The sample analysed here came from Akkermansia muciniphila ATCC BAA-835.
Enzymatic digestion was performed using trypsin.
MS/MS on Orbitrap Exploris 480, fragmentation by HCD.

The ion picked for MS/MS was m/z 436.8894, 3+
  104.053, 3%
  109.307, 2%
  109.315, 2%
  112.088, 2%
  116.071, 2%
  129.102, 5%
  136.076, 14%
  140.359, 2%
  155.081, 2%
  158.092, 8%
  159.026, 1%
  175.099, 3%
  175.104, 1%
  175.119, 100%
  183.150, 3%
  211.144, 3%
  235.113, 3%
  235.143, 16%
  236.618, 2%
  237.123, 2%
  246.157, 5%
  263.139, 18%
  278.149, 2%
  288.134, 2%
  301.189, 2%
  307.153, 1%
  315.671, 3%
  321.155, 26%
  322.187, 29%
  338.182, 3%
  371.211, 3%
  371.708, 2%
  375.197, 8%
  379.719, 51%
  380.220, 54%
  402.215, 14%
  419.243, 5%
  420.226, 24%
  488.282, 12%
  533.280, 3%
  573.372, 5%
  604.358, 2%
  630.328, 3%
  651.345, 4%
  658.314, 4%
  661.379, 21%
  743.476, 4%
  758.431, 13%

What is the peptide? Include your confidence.
KDAAGNTYLEAR
P(correct): 0.99
Alternative assignments: none close

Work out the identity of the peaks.
175.119 (y1+) | 246.157 (y2+) | 375.197 (y3+) | 488.282 (y4+) | 651.345 (y5+) | 658.314 (b7+) | 158.092 (y1-NH3+) | 112.088 (immonium R-NH3) | 136.076 (immonium Y)
Probable co-eluting peptide: LPGFRPGK/2 at m/z 436.26, with 211.144 (b2+) | 301.189 (y3+) | 604.358 (y5+) | 661.379 (y6+) | 758.431 (y7+)